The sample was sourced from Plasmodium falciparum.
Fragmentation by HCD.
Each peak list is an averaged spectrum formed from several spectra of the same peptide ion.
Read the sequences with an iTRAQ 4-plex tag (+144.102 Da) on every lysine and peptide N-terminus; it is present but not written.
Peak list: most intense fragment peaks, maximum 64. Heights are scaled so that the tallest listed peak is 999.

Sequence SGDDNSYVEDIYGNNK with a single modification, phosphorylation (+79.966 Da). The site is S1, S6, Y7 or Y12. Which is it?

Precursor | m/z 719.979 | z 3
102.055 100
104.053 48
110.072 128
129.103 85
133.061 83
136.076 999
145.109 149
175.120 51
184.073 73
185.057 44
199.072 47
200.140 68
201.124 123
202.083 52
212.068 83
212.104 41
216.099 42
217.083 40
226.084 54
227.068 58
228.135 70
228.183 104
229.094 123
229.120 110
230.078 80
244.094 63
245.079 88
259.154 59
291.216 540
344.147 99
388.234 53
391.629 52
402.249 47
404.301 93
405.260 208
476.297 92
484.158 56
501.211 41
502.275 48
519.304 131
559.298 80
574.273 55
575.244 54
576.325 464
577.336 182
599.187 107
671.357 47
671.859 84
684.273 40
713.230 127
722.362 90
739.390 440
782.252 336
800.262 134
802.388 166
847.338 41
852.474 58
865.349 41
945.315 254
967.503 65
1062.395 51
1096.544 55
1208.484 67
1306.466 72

b3+ at 484.158, b4+ at 599.187 and b5+ at 713.230: consistent with S1, not with S6. Fits S1, not Y7: b4+ at 599.187, b5+ at 713.230 and b6+ at 800.262. Fits S1, not Y12: b5+ at 713.230, y5+ at 739.390 and b6+ at 800.262. S(ph)GDDNSYVEDIYGNNK, with S1 as the site.

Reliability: confident, 99%
Ion assignments:
- 291.216: y1+
- 405.260: y2+
- 519.304: y3+
- 576.325: y4+
- 739.390: y5+
- 852.474: y6+
- 967.503: y7+
- 1096.544: y8+
- 484.158: b3+
- 599.187: b4+
- 713.230: b5+
- 800.262: b6+
- 1062.395: b8+
- 1306.466: b10+
- 388.234: y2-NH3+
- 502.275: y3-NH3+
- 559.298: y4-NH3+
- 722.362: y5-NH3+
- 501.211: b4-H3PO4+
- 782.252: b6-H2O+
- 865.349: b7-H3PO4+
- 945.315: b7-H2O+
- 1208.484: b10-H3PO4+
- 184.073: int NS-H2O
- 201.124: int VE-CO
- 202.083: int NS
- 217.083: int ED-CO
- 227.068: int ED-H2O
- 229.094: int NN
- 229.120: int VE
- 230.078: int DN
- 245.079: int ED
- 344.147: int VED
- 102.055: imm. E
- 136.076: imm. Y
- 145.109: cleaved tag
- 577.336: y4+ 13C